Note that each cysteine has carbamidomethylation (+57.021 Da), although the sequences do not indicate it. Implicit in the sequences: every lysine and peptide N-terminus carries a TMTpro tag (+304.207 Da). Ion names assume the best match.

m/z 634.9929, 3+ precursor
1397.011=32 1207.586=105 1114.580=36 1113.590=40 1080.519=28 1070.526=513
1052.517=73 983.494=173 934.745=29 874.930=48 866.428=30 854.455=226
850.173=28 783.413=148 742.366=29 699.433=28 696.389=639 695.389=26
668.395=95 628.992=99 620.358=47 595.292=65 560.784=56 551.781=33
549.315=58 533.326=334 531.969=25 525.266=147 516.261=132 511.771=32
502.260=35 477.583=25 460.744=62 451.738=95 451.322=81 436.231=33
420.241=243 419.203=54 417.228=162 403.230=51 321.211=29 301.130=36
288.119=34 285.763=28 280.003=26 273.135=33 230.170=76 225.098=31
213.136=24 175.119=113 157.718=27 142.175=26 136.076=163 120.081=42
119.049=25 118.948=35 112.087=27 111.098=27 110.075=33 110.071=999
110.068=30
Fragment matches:
- y1+ +R, 175.119
- y3+ +NF, 436.231
- y4+ +I, 549.315
- y6+ +FS, 783.413
- y7+ +A, 854.455
- y8+ +E, 983.494
- y9+ +S, 1070.526
- y10+ +H, 1207.586
- y12++ +LY, 742.366
- b1+ +N[Deamidated], 420.241
- b2+ +L, 533.326
- b3+ +Y, 696.389
- b4++ +H, 417.228
- b5++ +S, 460.744
- b6++ +E, 525.266
- b7++ +A, 560.784
- y3-NH3+, 419.203
- y9-H2O+, 1052.517
- y10-H2O++, 595.292
- b5-H2O++, 451.738
- b6-H2O++, 516.261
- b7-H2O++, 551.781
- a3+, 668.395
- parent-H2O+++, 628.992
- internal HS, 225.098
- internal YH-CO, 273.135
- internal SEA, 288.119
- internal YH, 301.130
- H immonium, 110.071
- R-NH3 immonium, 112.087
- F immonium, 120.081
- Y immonium, 136.076
Peptide call: N[Deamidated]LYHSEAFSINFR
Confidence: 99%
PTMs: deamidation on N1
Precursor error: -1.5 ppm
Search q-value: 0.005
Order taken from the database: F8-S9, N11-F12

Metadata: Derived from Mus musculus. Conditions of this sample: extract: streptavidin-enriched biotinylated proteins; fraction: fraction 5. The proteins were cleaved with trypsin. Frag. method: HCD.